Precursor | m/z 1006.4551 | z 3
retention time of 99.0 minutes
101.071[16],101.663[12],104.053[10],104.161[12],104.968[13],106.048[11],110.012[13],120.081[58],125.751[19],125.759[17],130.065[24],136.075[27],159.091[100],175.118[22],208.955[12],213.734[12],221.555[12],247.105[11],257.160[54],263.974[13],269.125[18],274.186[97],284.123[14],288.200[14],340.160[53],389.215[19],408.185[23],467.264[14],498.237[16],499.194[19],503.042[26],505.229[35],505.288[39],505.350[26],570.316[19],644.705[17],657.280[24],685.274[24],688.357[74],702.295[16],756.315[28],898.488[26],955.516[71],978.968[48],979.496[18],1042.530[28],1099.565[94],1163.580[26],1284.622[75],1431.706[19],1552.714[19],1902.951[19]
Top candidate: [-17.0265]-QLGC[+57.0215]GWAM[+15.9949]SAPGNAWFGQGSGPIALDDVR (confidence 90%)
Precursor error: -5.3 ppm | Intensity explained: 59% | Species: Homo sapiens | Observed mass: 3016.343 Da | Residues the ladder does not order: Q1-G5, M8-A10, P11-W15, F16-Q18, P22-I23, A24-D26
What each peak is: y1 = 175.12, y2 = 274.19, y3 = 389.22, y6 = 688.36, y8 = 898.49, y9 = 955.52, y10 = 1042.53, y11 = 1099.57, y14 = 1431.71, y19++ = 978.97, b5 = 499.19, b6 = 685.27, b7 = 756.32, y2-NH3 = 257.16, a6 = 657.28, internal-PGN = 269.13, internal-APGN = 340.16, imm. Q = 101.07, imm. M = 104.05, imm. F = 120.08, imm. W = 159.09

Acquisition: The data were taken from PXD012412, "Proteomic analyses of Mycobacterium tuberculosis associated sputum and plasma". Species listed for the study: Mycobacterium tuberculosis and Homo sapiens. Sample details: extract: FASP tryptic digest. Proteins were proteolysed with trypsin. Instrument: Q Exactive (fragmentation by HCD).